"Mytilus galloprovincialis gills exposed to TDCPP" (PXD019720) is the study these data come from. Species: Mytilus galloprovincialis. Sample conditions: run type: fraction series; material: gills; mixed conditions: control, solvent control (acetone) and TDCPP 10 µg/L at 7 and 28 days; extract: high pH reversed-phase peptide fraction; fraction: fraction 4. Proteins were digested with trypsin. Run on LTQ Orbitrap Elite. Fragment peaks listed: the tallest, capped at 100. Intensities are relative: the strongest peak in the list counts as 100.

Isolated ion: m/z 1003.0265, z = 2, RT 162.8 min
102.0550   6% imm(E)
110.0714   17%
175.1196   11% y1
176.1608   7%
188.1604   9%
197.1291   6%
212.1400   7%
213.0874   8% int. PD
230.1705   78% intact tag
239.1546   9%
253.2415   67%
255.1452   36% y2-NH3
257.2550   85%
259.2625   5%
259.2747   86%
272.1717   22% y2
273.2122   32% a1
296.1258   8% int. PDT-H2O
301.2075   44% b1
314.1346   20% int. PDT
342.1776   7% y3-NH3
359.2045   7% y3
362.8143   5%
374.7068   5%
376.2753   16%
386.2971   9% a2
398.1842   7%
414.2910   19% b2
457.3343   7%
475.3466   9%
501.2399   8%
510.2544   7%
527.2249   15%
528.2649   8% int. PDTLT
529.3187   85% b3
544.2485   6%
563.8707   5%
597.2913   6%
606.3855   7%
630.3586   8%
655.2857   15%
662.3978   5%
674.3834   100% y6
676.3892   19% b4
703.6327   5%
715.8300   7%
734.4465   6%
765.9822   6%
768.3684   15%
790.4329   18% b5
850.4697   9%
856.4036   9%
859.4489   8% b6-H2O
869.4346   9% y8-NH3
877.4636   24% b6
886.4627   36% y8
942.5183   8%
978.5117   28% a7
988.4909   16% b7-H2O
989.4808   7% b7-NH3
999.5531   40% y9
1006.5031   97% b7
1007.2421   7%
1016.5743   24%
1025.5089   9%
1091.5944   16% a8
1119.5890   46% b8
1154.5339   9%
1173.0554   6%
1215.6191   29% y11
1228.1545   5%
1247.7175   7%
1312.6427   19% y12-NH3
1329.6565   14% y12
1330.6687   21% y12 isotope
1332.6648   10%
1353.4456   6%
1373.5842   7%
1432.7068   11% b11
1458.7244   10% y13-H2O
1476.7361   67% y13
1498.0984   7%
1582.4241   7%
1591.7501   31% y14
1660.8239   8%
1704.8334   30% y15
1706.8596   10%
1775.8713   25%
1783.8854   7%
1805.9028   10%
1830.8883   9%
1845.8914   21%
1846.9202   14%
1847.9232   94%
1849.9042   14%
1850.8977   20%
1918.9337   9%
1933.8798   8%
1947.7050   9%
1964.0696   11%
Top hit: [TMT6plex]-ALDFNSEIPDTLTSPR
How sure: 99%
Lower-ranked matches: nothing close
PTMs: a TMT 6/10/11-plex tag on the N-terminus
Calculated monoisotopic mass: 2004.0367 Da
Protein: Uncharacterized protein (MGAL_10B087800, A0A8B6HRU8)
Protein positions: 2615-2630
Observed mass: 2004.038 Da
Residues whose order the peaks leave open: P9-D10, L12-T13